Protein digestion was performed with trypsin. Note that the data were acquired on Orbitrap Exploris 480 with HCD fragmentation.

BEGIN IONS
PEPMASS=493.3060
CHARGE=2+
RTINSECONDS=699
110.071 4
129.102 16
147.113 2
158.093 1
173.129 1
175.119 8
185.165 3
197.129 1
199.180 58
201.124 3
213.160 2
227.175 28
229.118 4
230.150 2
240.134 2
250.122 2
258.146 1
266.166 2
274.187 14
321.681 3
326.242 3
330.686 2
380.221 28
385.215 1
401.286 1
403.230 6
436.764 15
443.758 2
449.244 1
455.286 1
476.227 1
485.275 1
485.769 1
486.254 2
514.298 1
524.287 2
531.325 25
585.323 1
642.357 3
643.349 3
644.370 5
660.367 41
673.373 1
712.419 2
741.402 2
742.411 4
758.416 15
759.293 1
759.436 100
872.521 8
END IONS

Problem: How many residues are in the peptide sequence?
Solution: 8 residues.

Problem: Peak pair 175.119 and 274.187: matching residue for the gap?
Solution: That is a gap of 99.068, so it matches valine (V) (residue mass 99.068).

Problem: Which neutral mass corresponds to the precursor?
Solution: The value is 984.597 Da, the product of (m/z − 1.00728) and 2.

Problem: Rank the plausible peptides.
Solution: LIVEKEVR (99%)

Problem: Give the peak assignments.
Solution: {"y_6": 759.436, "a_2": 199.180, "y_5": 660.367, "b_2": 227.175, "y_6++": 380.221, "y_4": 531.325, "y_7++": 436.764, "y_2": 274.187, "y_7": 872.521, "y_1": 175.119, "y_3": 403.230, "y_6-NH3": 742.411, "internal-VE": 229.118, "internal-VE-CO": 201.124, "internal-IV-CO": 185.165, "y_5-H2O": 642.357, "y_5-H2O++": 321.681, "b_3": 326.242, "y_5++": 330.686, "b_6": 712.419, "internal-EK-CO": 230.150, "internal-EK-H2O": 240.134, "internal-VEKE": 486.254, "internal-IV": 213.160, "y_4++": 266.166, "internal-EK": 258.146, "y_4-NH3": 514.298, "b_4": 455.286, "y_1-NH3": 158.093, "y_3-H2O": 385.215}

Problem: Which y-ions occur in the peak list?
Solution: y1, y2, y3, y4, y5, y6 and y7.

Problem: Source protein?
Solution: HNH Cas9-type domain-containing protein (Amuc_2010, B2UP49), residues 200 to 207.

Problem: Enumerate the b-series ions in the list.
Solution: b2, b3, b4 and b6.

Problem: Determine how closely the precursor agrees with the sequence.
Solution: From the calculated m/z, 493.3057, an error of +0.7 ppm follows.